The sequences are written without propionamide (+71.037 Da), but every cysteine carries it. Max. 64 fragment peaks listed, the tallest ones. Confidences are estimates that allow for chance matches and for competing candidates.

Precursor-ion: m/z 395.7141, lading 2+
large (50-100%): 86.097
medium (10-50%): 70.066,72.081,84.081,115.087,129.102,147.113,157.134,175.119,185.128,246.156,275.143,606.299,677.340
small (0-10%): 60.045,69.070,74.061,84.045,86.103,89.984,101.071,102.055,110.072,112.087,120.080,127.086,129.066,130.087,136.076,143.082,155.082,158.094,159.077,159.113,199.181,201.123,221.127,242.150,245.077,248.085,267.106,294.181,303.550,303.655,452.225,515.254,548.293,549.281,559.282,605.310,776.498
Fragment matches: 72.081 [imm. V] | 86.097 [imm. L/I] | 101.071 [int AG-CO] | 112.087 [imm. R-NH3] | 129.066 [int AG] | 157.134 [a2] | 158.094 [y1-NH3] | 175.119 [y1] | 185.128 [b2] | 242.150 [b3] | 275.143 [y4 2+] | 303.655 [y5 2+] | 549.281 [y4] | 606.299 [y5] | 677.340 [y6]
Top candidate: LAGGVW(diox)R [probable, 85%] / none of these [outside chance, 15%]
Modified residues: dioxidation on W6
Formula: C35H55N11O10
Calculated mass: 789.4133 Da
Share of listed intensity explained: 58%
Bonds covered: 4 of 6
Observed mass: 789.414 Da

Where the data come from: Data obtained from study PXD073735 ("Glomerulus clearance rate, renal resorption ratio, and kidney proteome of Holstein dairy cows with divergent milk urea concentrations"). Organism of origin: Bos taurus. Sample conditions: strain: German Holstein; material: kidney cortex and medulla; medium: total mixed ration, 15% crude protein. Protease used: trypsin. The experiment used Q Exactive HF as its mass spectrometer.